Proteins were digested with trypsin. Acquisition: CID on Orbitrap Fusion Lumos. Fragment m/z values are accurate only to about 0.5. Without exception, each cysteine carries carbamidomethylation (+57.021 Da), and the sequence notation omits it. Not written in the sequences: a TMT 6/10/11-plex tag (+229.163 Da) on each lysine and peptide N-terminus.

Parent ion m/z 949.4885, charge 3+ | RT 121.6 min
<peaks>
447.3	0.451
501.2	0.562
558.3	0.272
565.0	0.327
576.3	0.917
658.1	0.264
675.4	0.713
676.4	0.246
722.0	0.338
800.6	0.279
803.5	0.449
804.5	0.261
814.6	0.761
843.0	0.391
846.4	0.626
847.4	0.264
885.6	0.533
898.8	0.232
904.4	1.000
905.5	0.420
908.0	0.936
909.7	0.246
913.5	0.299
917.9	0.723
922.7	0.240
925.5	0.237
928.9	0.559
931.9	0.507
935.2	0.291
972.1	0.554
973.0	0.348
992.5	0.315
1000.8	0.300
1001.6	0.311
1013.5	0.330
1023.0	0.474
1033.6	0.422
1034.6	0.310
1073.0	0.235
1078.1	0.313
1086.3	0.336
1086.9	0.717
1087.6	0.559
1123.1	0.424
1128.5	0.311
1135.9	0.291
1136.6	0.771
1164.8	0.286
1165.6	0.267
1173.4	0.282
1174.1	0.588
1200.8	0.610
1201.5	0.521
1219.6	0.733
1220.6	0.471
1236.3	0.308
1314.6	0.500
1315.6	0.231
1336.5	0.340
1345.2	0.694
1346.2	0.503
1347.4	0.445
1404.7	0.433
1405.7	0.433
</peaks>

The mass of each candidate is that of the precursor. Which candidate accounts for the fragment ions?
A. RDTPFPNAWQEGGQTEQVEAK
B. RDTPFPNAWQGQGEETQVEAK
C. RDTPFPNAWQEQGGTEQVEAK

Option B, RDTPFPNAWQGQGEETQVEAK. Matches (b and y ions) = 23 for A, 27 for B and 21 for C.

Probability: 0.99
Fragment ions:
- y2, 447.3
- y3, 576.3
- y4, 675.4
- y5, 803.5
- y6, 904.4
- y7, 1033.6
- y9, 1219.6
- y11, 1404.7
- y16 2+, 1000.8
- y18 2+, 1123.1
- y19 2+, 1173.4
- b2, 501.2
- b5, 846.4
- b8, 1128.5
- b8 2+, 565.0
- b9, 1314.6
- b9 2+, 658.1
- b10 2+, 722.0
- b12 2+, 814.6
- b13 2+, 843.0
- b15 2+, 972.1
- b16 2+, 1023.0
- b17 2+, 1086.9
- b18 2+, 1135.9
- b19 2+, 1200.8
- b20 2+, 1236.3
- y3-H2O, 558.3
- y19-H2O 2+, 1164.8
- b6-H2O, 925.5
- b14-NH3 2+ or b14-H2O 2+, 898.8
- y4 13C, 676.4
- y5 13C, 804.5
- b5 13C, 847.4
- y6 13C, 905.5
- y7 13C, 1034.6
- y9 13C, 1220.6
- b9 13C, 1315.6
- y11 13C, 1405.7